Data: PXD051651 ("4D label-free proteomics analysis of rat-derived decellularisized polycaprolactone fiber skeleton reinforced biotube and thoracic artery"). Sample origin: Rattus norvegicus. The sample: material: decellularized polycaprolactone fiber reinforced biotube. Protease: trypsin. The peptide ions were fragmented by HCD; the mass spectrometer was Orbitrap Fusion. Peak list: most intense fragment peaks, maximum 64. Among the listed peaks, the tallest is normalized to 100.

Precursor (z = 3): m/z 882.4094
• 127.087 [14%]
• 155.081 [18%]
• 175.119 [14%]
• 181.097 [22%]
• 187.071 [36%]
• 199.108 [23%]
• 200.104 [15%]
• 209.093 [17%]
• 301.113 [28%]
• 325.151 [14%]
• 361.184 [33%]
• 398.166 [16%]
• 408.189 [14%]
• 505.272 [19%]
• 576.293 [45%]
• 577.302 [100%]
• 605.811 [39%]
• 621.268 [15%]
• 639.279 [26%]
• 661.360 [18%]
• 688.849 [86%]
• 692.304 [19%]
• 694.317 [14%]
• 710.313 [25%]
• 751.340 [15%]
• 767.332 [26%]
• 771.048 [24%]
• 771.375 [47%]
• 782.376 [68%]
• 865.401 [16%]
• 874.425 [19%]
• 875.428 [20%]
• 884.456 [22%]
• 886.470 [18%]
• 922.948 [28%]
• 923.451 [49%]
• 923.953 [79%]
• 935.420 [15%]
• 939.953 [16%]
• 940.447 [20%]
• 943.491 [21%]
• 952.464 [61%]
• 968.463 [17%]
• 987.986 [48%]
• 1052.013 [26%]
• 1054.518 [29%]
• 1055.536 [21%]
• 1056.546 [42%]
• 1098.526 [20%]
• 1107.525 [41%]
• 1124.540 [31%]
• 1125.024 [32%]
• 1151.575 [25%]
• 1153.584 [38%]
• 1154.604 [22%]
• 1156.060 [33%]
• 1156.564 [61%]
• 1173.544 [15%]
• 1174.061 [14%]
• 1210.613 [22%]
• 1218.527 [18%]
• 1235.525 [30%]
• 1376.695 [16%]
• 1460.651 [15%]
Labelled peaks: none
Interpretation: unassigned
Observed mass: 2644.206 Da